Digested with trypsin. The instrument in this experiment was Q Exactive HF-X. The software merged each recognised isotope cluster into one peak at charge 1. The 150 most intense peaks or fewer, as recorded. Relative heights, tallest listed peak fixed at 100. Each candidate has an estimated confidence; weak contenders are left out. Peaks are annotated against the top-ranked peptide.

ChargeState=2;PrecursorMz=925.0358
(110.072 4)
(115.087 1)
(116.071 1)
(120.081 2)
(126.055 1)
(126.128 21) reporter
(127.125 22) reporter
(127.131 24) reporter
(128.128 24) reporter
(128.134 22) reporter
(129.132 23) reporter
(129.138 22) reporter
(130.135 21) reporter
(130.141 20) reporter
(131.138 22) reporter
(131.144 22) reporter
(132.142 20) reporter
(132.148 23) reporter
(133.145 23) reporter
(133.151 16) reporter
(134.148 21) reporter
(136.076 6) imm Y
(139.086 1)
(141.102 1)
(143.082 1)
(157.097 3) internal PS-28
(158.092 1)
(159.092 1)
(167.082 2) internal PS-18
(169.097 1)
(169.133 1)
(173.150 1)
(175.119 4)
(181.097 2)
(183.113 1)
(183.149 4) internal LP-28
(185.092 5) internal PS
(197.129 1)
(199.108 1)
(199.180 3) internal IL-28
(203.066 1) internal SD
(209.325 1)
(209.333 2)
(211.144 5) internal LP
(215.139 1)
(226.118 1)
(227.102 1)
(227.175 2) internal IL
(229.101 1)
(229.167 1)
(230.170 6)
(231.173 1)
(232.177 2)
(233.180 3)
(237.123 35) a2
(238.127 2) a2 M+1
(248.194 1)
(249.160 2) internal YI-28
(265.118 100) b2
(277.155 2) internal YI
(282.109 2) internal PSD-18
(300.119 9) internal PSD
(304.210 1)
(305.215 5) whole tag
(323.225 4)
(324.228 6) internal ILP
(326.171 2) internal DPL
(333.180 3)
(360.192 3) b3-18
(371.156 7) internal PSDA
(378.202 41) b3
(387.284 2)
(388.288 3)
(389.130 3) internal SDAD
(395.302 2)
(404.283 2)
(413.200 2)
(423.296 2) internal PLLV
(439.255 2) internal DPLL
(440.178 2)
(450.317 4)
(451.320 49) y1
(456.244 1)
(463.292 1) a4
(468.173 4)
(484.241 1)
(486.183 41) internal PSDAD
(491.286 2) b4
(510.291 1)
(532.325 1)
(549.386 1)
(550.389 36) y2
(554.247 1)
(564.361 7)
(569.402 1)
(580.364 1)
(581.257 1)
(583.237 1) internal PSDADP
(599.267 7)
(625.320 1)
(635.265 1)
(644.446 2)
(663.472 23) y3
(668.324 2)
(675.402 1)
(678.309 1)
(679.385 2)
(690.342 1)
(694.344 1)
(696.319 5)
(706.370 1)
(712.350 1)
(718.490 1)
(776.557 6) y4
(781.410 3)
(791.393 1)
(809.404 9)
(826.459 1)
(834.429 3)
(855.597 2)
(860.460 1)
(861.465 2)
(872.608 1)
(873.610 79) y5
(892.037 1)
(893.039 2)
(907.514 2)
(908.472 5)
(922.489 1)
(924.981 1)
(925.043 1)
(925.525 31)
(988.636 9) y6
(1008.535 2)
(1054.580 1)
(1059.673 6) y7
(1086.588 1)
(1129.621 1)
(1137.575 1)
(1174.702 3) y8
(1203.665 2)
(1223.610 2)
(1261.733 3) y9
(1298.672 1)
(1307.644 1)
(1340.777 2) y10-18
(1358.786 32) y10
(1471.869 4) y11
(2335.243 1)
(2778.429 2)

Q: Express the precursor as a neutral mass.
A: The m/z less the proton mass (1.00728), all multiplied by 2, is 1848.057 Da.

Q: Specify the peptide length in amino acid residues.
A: Peptide length = 14 residues.

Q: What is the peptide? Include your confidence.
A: TYILPSDADPLLVK(+304.21) 99%

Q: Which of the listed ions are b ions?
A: b2, b3 and b4.

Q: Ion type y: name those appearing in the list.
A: y1, y2, y3, y4, y5, y6, y7, y8, y9, y10 and y11.

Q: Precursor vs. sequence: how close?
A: Calculated m/z: 925.0357; error: +0.1 ppm.

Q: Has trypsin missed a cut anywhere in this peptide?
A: It has none.